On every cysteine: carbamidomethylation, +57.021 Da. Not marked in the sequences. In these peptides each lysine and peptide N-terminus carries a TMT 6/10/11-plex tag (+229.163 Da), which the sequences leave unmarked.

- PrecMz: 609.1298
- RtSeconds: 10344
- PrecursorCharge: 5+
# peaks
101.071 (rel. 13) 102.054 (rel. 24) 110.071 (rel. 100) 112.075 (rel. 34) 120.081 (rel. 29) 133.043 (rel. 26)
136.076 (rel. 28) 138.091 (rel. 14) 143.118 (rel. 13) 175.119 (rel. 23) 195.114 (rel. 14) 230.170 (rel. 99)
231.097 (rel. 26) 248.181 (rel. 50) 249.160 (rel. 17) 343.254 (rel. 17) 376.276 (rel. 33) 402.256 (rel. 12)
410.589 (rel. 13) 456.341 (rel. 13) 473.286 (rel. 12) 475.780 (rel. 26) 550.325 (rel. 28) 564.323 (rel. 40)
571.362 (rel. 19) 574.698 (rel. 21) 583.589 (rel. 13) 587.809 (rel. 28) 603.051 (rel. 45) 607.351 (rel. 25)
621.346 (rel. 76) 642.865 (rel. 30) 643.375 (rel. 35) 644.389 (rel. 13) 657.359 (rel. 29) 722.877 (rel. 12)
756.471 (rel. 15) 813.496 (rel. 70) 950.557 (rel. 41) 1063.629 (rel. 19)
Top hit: LLDGGTRGQNACTEIYIHGLGLAINR, probability 90%
Monoisotopic mass: 3040.6079 Da | Error: +1.5 ppm | Explained intensity: 58% | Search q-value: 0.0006 | Protein match: Ribonuclease P protein subunit p20 (Pop7, Q9DCH2) | Location: 55-80 | Taxon: Mus musculus | Measured neutral mass: 3040.613 Da | Stretches of unproven order: G4-Q9, A11-Y16, L20-L22, A23-N25
Identified fragments: [(101.071, "immonium Q"), (102.054, "immonium E"), (110.071, "immonium H"), (133.043, "immonium C(cam)"), (136.076, "immonium Y"), (175.119, "y(1)"), (230.170, "cleaved tag"), (231.097, "internal-TE"), (343.254, "b(1)"), (456.341, "b(2)"), (473.286, "y(4)"), (475.780, "y(9)(2+)"), (564.323, "b(9)(2+)"), (571.362, "b(3)"), (621.346, "b(10)(2+)"), (756.471, "y(7)"), (813.496, "y(8)"), (950.557, "y(9)"), (1063.629, "y(10)")]

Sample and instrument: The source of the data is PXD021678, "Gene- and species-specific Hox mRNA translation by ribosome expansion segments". Taxon: Mus musculus. Experimental condition: strain: C3H/10T1/2; material: cell lysate; extract: 4xS1m aptamer RNA pulldown, RNase A eluate. The proteins underwent trypsin digestion. The instrument in this experiment was LTQ Orbitrap Elite; ions were fragmented by HCD.